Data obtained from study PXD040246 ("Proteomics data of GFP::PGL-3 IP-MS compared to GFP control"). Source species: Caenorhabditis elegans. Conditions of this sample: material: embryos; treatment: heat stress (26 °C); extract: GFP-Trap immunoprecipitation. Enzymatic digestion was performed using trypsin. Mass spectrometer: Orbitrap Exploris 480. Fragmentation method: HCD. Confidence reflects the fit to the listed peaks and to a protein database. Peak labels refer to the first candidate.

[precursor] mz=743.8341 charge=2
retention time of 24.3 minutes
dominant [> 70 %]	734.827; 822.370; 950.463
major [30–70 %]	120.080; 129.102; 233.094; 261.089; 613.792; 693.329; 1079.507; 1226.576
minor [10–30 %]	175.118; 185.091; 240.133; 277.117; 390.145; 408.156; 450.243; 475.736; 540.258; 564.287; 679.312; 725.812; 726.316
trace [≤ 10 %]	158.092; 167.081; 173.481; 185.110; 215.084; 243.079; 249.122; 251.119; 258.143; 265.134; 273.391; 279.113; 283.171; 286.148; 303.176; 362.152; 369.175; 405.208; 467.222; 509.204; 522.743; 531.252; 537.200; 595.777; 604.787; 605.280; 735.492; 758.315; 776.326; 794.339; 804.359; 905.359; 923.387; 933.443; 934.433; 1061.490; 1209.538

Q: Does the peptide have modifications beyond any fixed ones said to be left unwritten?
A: None.

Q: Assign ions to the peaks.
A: imm. F (120.08) | y1-NH3 (158.09) | y1 (175.12) | a2 (233.09) | internal EK-H2O (240.13) | b2-H2O (243.08) | internal FE-CO (249.12) | internal MF-CO (251.12) | internal EK (258.14) | b2 (261.09) | internal FE (277.12) | internal MF (279.11) | y2-NH3 (286.15) | y2 (303.18) | b3-H2O (390.15) | b3 (408.16) | y3 (450.24) | y7-NH3++ (467.22) | y7++ (475.74) | a4 (509.20) | y8-H2O++ (531.25) | b4 (537.20) | y8++ (540.26) | y4 (564.29) | y9-H2O++ (604.79) | y9-NH3++ (605.28) | y9++ (613.79) | y10++ (679.31) | y5 (693.33) | prec-H2O++ (734.83) | b6-H2O (776.33) | b6 (794.34) | y6-H2O (804.36) | y6 (822.37) | b7-H2O (905.36) | b7 (923.39) | y7-NH3 (933.44) | y7 (950.46) | y8-H2O (1061.49) | y8 (1079.51) | y9-NH3 (1209.54) | y9 (1226.58)

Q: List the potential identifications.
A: EMFEKEENFQR (near certain)